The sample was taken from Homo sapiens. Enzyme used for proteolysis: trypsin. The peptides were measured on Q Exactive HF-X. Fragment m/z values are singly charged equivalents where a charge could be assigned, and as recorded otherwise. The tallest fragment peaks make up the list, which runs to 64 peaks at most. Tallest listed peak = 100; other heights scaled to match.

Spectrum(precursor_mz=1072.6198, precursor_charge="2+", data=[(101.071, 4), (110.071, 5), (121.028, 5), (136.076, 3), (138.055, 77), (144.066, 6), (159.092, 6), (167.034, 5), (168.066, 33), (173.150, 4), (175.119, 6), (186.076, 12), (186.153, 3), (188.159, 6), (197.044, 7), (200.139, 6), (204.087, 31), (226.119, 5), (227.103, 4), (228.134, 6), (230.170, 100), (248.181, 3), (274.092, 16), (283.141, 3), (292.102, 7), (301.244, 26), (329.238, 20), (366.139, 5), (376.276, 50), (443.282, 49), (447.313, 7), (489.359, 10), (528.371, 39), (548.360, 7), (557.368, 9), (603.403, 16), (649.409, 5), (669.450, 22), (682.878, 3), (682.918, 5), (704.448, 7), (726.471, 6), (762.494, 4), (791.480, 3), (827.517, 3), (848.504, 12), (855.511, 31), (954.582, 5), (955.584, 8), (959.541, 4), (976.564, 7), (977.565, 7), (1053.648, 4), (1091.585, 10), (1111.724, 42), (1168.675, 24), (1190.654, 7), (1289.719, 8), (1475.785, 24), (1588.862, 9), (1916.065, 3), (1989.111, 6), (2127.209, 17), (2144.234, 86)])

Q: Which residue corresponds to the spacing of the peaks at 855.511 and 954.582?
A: The peaks are 99.071 apart, matching valine (V) with residue mass 99.068.

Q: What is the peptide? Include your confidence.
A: [TMT6plex]-VNIIGEVVDQGSTNLK[TMT6plex]
Chance of being right: 0.99

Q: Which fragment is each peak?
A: 101.071 [imm. Q], 200.139 [int. NI-CO], 228.134 [int. NI], 230.170 [cleaved tag], 301.244 [a1], 329.238 [b1], 376.276 [y1], 443.282 [b2], 489.359 [y2], 528.371 [a3], 603.403 [y3], 669.450 [b4], 704.448 [y4], 726.471 [b5], 791.480 [y5], 827.517 [a6], 848.504 [y6], 855.511 [b6], 954.582 [b7], 959.541 [y7-NH3], 976.564 [y7], 977.565 [y7 iso1], 1053.648 [b8], 1091.585 [y8], 1168.675 [b9], 1190.654 [y9], 1289.719 [y10], 1475.785 [y12], 1588.862 [y13], 2144.234 [precursor]

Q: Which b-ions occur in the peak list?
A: b1, b2, b4, b5, b6, b7, b8 and b9.

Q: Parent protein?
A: Gamma-adducin (ADD3, Q9UEY8), residues 192 to 207.

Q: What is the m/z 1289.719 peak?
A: At m/z 1289.719: y10, corresponding to the last 10 residues (VVDQGSTNLK), charge 1+.